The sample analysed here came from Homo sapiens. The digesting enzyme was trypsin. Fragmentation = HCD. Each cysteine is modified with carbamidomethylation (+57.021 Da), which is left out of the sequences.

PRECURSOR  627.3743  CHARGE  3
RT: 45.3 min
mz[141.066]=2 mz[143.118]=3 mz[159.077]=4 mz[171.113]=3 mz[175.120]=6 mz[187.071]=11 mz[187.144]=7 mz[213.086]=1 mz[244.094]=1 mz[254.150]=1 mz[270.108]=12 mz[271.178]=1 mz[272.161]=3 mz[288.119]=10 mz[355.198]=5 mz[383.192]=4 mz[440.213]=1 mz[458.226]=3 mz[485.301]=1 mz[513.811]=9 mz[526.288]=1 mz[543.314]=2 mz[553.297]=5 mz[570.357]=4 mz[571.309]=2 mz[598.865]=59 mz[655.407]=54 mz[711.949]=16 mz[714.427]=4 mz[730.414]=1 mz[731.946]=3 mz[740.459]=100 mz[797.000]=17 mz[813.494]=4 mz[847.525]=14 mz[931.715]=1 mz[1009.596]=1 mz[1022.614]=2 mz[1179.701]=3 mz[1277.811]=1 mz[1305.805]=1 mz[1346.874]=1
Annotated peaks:
y1: 175.120
y7: 714.427
y8: 813.494
y9^2+: 485.301
y10^2+: 513.811
y11^2+: 570.357
y12^2+: 598.865
y13^2+: 655.407
y14^2+: 711.949
y15^2+: 740.459
y16^2+: 797.000
y17^2+: 847.525
b2: 187.071
b3: 288.119
b5: 458.226
b6: 571.309
y2-NH3: 271.178
y10-NH3: 1009.596
y12-NH3: 1179.701
y15-NH3^2+: 731.946
b3-H2O: 270.108
b4-H2O: 383.192
b5-H2O: 440.213
b6-H2O: 553.297
a2: 159.077
a6: 543.314
int(LG-CO): 143.118
int(LG): 171.113
int(TLG-H2O): 254.150
int(TLG): 272.161
Likeliest peptide: GETLGIIGLGRVGQAVALR, 99%
Elemental formula: C82H146N26O24 | Explained intensity: 94% | Bonds covered: 12 of 18 | From protein: C-terminal-binding protein 1 (CTBP1, Q13363) | Protein's organism: Homo sapiens